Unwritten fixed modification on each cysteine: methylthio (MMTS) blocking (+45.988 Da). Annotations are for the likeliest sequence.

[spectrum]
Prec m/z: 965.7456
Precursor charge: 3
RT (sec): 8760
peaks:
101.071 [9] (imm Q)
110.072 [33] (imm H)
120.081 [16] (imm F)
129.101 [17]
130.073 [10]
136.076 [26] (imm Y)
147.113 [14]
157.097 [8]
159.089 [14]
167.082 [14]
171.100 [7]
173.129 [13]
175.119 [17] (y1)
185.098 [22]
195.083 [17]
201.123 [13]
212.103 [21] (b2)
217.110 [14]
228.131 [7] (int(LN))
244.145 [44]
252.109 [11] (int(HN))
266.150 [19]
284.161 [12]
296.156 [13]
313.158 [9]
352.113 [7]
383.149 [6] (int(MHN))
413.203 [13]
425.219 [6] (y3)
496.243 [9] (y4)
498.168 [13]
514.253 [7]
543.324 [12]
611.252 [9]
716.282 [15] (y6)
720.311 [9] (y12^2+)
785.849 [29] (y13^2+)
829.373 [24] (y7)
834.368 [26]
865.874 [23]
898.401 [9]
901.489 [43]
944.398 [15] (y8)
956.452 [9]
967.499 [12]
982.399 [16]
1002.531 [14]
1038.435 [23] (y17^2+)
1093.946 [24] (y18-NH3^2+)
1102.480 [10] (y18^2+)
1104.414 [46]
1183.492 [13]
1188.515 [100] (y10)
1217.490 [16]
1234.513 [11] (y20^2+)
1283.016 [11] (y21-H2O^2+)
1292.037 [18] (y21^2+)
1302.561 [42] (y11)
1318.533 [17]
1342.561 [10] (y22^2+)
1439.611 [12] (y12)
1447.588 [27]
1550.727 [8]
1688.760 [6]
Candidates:
- NPTDTYQLNYDMHNPFDICAASYR [high, 99%]
Chemical formula: C125H179N33O41S3; Calculated mass: 2894.2098 Da; Bond coverage: 15 of 23; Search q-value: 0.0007; Measured neutral mass: 2894.215 Da

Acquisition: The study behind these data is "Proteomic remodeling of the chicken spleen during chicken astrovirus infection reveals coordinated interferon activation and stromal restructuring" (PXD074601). Sample origin: Gallus gallus. Conditions of this sample: strain: specific-pathogen-free White Leghorn; material: spleen; time: 4 days post-infection. Protein cleavage by trypsin. Spectrometer: Q Exactive.